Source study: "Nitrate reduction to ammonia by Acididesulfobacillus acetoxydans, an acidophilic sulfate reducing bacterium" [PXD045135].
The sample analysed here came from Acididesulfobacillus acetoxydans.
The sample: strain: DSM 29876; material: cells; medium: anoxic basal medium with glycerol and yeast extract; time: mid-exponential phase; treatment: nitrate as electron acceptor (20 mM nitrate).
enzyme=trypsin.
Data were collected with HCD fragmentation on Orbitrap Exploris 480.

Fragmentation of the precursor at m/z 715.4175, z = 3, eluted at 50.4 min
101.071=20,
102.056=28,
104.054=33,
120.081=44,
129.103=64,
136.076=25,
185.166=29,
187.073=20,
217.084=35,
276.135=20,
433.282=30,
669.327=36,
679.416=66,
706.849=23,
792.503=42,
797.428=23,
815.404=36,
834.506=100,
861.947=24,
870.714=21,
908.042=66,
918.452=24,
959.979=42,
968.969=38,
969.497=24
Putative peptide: TDLFGAEFLLARPLLQAIR, probability 60%
Peak labels:
101.071 Imm-Q
102.056 Imm-E
120.081 Imm-F
217.084 b2
276.135 int(FGA)
834.506 y15 2+
908.042 y16 2+